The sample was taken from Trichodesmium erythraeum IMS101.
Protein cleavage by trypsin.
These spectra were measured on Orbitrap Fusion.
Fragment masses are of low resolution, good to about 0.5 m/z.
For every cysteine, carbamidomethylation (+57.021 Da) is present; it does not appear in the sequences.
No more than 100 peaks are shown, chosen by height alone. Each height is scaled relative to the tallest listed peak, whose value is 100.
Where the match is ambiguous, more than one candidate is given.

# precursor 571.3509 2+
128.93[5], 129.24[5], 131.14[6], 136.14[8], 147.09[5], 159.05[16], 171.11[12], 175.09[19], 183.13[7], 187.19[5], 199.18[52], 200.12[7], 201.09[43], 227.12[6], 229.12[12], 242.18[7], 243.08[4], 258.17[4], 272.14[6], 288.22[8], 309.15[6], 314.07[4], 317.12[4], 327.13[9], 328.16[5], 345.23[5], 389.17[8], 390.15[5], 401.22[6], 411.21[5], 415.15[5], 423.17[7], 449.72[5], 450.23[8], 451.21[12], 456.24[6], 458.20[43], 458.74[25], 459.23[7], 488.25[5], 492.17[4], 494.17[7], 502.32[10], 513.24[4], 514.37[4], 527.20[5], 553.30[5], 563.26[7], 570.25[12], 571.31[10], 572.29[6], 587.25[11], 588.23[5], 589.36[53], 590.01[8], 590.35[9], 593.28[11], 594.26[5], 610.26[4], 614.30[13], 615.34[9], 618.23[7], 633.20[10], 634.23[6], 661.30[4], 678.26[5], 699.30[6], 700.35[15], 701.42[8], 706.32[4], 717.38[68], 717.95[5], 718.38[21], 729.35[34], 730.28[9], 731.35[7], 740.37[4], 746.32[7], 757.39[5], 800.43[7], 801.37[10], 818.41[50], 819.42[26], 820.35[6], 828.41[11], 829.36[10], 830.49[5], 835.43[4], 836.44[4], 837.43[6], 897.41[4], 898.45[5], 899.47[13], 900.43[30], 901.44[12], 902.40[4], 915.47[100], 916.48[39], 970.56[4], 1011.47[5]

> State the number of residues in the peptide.
Residues: 10.

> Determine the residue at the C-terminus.
Arginine, symbol R.

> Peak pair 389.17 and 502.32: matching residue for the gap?
The gap is 113.15, which matches leucine or isoleucine (L/I), residue mass 113.08.

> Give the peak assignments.
y1 175.09 | a2 199.18 | b2 227.12 | y2 288.22 | y3 389.17 | y8^2 458.20 | y4 502.32 | b5 553.30 | y5 589.36 | y6-NH3 700.35 | y6-NH3 M+1 701.42 | y6 717.38 | y7-H2O 800.43 | y7-NH3 801.37 | y7 818.41 | y7 M+1 819.42 | b8-H2O 836.44 | b8-NH3 837.43 | y8-NH3 898.45 | y8 915.47 | y8 M+1 916.48

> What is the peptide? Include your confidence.
1. LLPTQSLTLR, firm, 99%